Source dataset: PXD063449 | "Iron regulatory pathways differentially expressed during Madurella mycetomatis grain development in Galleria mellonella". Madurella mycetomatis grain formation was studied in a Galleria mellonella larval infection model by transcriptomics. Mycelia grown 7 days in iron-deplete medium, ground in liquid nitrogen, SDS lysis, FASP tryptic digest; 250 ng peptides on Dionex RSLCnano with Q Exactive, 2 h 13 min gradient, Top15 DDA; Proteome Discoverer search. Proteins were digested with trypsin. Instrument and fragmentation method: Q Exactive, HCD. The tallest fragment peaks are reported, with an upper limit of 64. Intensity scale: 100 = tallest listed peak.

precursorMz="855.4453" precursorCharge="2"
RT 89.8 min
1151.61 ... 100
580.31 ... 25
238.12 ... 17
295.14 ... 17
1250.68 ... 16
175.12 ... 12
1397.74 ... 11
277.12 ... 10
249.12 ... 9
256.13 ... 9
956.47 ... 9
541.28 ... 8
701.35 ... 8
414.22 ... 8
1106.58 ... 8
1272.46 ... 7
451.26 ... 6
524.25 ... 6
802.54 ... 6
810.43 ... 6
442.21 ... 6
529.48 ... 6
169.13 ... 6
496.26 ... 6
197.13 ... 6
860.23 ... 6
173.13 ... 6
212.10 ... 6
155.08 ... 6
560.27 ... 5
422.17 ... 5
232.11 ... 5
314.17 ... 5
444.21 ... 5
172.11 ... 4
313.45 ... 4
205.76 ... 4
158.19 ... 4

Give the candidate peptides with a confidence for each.
GPGTFVPVFLDELYR
Reliability: 99%

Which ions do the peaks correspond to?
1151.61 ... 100 y9
580.31 ... 25 y4
238.12 ... 17 internal PGT-H2O
295.14 ... 17 b4-H2O
1250.68 ... 16 y10
175.12 ... 12 y1
1397.74 ... 11 y11
277.12 ... 10 ?
249.12 ... 9 internal TF
256.13 ... 9 internal PGT
956.47 ... 9 ?
541.28 ... 8 b6-H2O
701.35 ... 8 internal PVFLDE
414.22 ... 8 ?
1106.58 ... 8 ?
1272.46 ... 7 ?
451.26 ... 6 y3
524.25 ... 6 ?
802.54 ... 6 ?
810.43 ... 6 ?
442.21 ... 6 b5-H2O
529.48 ... 6 ?
169.13 ... 6 internal VP-CO
496.26 ... 6 ?
197.13 ... 6 internal VP
860.23 ... 6 ?
173.13 ... 6 ?
212.10 ... 6 b3
155.08 ... 6 b2
560.27 ... 5 ?
422.17 ... 5 ?
232.11 ... 5 ?
314.17 ... 5 ?
444.21 ... 5 ?
172.11 ... 4 ?
313.45 ... 4 ?
205.76 ... 4 ?
158.19 ... 4 ?